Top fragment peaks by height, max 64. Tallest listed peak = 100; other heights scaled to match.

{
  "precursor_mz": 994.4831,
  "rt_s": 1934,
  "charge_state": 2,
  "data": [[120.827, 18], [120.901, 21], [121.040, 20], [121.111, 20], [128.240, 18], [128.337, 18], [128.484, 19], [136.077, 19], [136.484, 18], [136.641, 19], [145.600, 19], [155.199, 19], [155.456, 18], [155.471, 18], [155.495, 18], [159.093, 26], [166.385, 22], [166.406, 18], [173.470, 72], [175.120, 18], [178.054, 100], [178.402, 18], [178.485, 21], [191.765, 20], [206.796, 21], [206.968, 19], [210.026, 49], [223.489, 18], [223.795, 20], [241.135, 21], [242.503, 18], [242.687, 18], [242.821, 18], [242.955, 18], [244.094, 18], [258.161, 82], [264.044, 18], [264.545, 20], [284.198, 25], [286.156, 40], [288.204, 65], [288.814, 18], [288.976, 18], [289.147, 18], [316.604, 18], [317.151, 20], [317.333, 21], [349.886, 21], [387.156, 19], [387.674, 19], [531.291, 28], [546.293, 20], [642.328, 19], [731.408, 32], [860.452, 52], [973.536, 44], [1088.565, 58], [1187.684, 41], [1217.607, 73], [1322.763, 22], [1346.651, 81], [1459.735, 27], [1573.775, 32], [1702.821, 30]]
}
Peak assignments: 175.120 y1 +R, 288.204 y2 +I, 531.291 y4 +QD, 731.408 y6 +TV, 860.452 y7 +E, 973.536 y8 +I, 1088.565 y9 +D, 1217.607 y10 +E, 1346.651 y11 +E, 1459.735 y12 +L, 1573.775 y13 +N, 1702.821 y14 +E, 286.156 b2 +WV, 642.328 b5 +ENL, 258.161 a2, 159.093 imm. W
Candidate sequences:
* WVENLEEDIETVQDIR (high)
Calculated monoisotopic mass: 1986.9535 Da | Matched intensity: 39% | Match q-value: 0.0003

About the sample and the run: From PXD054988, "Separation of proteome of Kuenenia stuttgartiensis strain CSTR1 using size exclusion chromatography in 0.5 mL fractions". Species: Candidatus Kuenenia stuttgartensis. Sample conditions: run type: fraction series; strain: CSTR1; material: cell extract; extract: size exclusion fraction F3 (0.5 mL); fraction: F3. Cleavage enzyme: trypsin. Precursors were fragmented using HCD; instrument: Orbitrap Fusion.